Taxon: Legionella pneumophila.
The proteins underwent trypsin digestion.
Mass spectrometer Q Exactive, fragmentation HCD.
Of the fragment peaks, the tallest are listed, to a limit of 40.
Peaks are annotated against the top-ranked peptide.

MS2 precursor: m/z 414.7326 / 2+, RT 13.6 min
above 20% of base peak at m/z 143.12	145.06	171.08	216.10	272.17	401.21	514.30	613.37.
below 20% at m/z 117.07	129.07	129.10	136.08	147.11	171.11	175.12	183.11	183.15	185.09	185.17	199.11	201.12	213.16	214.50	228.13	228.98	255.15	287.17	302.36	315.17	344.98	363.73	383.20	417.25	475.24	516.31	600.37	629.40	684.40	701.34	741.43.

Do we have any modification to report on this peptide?
No, there is none to report.

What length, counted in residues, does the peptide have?
The peptide has 8 residues.

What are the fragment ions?
a2 at 117.07 | int GA at 129.07 | int AV-CO at 143.12 | b2 at 145.06 | int AV at 171.11 | y1 at 175.12 | int VL-CO at 185.17 | int VL at 213.16 | b3 at 216.10 | int GAV at 228.13 | y2-NH3 at 255.15 | y2 at 272.17 | a4 at 287.17 | b4 at 315.17 | y3-H2O at 383.20 | y3 at 401.21 | y4 at 514.30 | y5 at 613.37 | y6 at 684.40 | y7 at 741.43

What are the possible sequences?
SGAVLEPR
Estimated confidence: firm
Lower-ranked matches: none

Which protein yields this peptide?
Electron transfer flavoprotein-ubiquinone oxidoreductase (C3928_06430, A0A2S6EZ04), residues 54 to 61 (shared; other genes: 6).

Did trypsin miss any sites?
There are none.

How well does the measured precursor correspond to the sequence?
Calculated m/z 414.7323 implies an error of +0.6 ppm.

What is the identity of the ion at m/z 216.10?
m/z: 216.10 | Ion: b3 | Description: the first 3 residues (SGA), charge 1+